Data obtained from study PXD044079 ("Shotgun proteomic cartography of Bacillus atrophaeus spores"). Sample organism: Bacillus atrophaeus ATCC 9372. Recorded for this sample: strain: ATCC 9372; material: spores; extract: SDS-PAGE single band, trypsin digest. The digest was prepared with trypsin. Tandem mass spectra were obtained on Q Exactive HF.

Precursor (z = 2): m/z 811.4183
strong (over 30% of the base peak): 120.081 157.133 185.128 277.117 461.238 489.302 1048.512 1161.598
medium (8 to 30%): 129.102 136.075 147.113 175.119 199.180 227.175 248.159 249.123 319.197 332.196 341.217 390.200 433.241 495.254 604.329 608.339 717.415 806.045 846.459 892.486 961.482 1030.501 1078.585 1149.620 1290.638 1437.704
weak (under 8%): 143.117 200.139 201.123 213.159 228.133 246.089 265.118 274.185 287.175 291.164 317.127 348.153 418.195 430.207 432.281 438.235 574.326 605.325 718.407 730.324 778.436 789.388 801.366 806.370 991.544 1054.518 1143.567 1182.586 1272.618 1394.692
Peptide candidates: {"AIFEISDEIN(deam)GLATK": "99%"}
Modified residues: deamidation on N10
Chemical formula: C72H116N16O26
Theoretical neutral mass: 1620.8247 Da
Precursor error: -1.6 ppm
Explained intensity: 73%
Cleavages seen: 13 of 14
Protein match: Dihydrolipoamide acetyltransferase component of pyruvate dehydrogenase complex (BATR1942_05070, A0ABM5LW19)
Protein positions: 330-344
Protein's organism: Bacillus atrophaeus
Annotated peaks:
* 120.081 = imm F
* 129.102 = y1-H2O
* 147.113 = y1
* 157.133 = a2
* 185.128 = b2
* 201.123 = int(IS)
* 248.159 = y2
* 249.123 = int(FE-CO)
* 277.117 = int(FE)
* 319.197 = y3
* 332.196 = b3
* 390.200 = int(IFE)
* 432.281 = y4
* 433.241 = a4
* 461.238 = b4
* 489.302 = y5
* 574.326 = b5
* 604.329 = y6
* 717.415 = y7
* 846.459 = y8
* 961.482 = y9
* 1030.501 = y10-H2O
* 1048.512 = y10
* 1161.598 = y11
* 1272.618 = y12-H2O
* 1290.638 = y12
* 1437.704 = y13